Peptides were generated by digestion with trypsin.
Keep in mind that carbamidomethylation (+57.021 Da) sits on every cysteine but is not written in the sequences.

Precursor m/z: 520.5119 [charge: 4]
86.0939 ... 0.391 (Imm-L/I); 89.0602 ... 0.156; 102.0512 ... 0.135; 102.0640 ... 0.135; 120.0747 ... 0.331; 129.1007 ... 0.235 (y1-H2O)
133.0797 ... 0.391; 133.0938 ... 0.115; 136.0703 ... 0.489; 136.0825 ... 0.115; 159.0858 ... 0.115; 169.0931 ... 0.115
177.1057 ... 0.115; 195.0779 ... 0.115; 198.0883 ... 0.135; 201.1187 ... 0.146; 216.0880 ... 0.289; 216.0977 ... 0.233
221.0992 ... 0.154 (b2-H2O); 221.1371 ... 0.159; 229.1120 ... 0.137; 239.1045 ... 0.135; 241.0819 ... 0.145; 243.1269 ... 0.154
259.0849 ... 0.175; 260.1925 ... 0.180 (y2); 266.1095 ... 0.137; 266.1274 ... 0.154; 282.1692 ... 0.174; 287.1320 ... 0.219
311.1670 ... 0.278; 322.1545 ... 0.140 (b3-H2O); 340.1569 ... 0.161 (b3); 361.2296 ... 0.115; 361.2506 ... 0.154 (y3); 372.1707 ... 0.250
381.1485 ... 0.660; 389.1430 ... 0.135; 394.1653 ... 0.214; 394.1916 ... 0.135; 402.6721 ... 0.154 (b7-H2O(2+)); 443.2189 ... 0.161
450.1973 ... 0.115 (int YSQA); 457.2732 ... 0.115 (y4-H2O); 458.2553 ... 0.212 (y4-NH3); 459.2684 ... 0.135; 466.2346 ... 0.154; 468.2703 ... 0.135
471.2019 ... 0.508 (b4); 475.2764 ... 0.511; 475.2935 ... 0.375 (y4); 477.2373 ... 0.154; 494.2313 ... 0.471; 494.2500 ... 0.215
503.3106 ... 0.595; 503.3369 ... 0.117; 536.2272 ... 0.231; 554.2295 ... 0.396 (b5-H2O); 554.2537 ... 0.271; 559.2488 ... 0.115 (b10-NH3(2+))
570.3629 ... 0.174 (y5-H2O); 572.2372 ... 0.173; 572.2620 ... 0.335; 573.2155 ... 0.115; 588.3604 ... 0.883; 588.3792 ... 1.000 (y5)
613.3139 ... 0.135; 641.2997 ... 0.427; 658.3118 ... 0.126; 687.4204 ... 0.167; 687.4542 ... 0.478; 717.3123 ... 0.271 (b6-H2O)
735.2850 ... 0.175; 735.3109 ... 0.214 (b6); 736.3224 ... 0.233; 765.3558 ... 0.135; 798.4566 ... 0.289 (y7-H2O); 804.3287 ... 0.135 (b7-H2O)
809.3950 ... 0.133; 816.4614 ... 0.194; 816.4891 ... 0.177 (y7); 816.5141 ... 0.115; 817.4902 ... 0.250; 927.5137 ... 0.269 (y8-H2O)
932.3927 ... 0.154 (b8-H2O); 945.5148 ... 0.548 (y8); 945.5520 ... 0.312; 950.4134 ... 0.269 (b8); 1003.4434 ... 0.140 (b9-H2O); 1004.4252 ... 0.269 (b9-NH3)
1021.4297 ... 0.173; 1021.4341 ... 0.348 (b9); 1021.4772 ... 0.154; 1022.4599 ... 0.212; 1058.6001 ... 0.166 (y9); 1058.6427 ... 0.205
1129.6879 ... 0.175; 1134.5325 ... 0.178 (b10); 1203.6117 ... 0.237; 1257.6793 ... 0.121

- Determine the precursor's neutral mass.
  Evaluating 4 × (m/z − 1.00728) gives 2078.018 Da.

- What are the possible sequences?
  HTTMTYSQALEEVLNTLK (near certain, 99%)

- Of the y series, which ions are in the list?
  y2, y3, y4, y5, y7, y8 and y9.

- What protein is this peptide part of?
  M3 family oligoendopeptidase (EC547_02060, A0AB37V119, Helicobacter pylori), residues 291 to 308 (other genes whose proteins hold it: 3).

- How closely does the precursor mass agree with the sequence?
  The computed m/z is 520.5161; the error is therefore -8.1 ppm.

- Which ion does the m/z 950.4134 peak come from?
  That's b8 at m/z 950.4134, in other words the first 8 residues (HTTMTYSQ), charge 1+.